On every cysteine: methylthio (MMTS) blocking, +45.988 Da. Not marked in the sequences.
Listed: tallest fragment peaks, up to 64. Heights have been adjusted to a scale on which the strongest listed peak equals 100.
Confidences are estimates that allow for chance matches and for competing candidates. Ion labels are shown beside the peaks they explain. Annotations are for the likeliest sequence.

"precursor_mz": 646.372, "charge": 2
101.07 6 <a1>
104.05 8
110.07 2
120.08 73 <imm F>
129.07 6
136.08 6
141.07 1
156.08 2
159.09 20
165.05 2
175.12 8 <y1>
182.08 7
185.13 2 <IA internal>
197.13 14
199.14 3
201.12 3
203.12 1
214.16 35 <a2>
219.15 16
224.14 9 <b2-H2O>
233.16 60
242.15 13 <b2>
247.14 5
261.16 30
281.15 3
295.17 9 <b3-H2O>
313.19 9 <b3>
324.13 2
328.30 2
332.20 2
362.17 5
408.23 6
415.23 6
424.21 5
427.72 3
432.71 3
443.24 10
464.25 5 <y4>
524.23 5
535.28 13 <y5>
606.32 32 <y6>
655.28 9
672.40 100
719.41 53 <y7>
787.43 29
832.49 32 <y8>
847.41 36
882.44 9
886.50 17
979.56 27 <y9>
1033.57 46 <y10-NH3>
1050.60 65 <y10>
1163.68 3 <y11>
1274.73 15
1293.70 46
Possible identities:
- QIAFILAATSTR: near certain, 99%
Formula: C58H98N16O17
Matched intensity: 47%
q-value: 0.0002
Protein match: Vitellogenin-like (AOXY_G13922, A0AAD8G1Q3)
Location: 1422-1433
Observed mass: 1290.729 Da
Residues whose order the peaks leave open: T9-T11
Probable co-eluting peptide: FIFVDPSLTVR (2+, m/z 647.36): b2 at 261.16; b3 at 408.23; y6 at 672.40; y7 at 787.43; y8 at 886.50

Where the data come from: Material from Acipenser baerii was analysed. Protease: trypsin. Spectra from Orbitrap Exploris 480.